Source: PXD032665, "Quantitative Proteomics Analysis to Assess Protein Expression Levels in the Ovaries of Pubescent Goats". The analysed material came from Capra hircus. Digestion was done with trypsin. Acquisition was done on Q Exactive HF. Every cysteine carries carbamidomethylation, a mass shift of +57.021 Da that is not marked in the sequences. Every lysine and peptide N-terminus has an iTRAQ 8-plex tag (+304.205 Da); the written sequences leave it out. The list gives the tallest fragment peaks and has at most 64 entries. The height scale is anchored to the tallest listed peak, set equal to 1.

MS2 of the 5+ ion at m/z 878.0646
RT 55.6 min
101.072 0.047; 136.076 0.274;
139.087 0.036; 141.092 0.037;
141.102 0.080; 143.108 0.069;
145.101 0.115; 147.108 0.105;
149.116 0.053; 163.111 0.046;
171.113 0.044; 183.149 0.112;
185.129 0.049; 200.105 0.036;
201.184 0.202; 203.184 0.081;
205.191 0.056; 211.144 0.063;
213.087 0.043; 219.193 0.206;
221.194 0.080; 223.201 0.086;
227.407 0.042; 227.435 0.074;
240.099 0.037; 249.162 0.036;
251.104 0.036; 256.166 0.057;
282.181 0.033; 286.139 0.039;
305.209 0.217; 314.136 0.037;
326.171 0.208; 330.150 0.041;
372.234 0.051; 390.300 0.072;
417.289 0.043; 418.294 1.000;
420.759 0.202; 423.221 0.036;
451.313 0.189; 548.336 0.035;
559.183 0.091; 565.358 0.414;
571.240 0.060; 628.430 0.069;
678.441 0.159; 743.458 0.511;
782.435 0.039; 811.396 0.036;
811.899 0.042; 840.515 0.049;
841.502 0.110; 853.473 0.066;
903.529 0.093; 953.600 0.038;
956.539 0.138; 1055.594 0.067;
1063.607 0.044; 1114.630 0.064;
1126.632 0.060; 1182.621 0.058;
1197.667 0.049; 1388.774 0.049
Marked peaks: 418.294 (b1); 743.458 (b4); 565.358 (y2); 136.076 (immonium Y); 305.209 (intact tag); 326.171 (internal PLD); 451.313 (y1); 678.441 (y3); 956.539 (y5); 183.149 (internal PL-CO); 841.502 (y4); 903.529 (b11²⁺); 390.300 (a1); 628.430 (b3); 1055.594 (y6); 211.144 (internal PL); 1126.632 (y7); 1182.621 (b16²⁺); 256.166 (internal AAL); 1197.667 (y8); 840.515 (b5); 101.072 (immonium Q); 171.113 (internal AV); 213.087 (internal DP); 782.435 (y12-NH3²⁺); 286.139 (internal AVD); 953.600 (b6); 423.221 (internal PLDP); 548.336 (y2-NH3); 282.181 (internal PIA)
Call: IPLDPIAGYKEPACDDPDTEQAALAAVDYINK
Confidence in the match: 0.90
Elemental formula: C174[13C]21H309N46[15N]3O62S | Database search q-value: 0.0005 | Residues the ladder does not order: P2-L3, A7-E11, P12-D16, P17-L24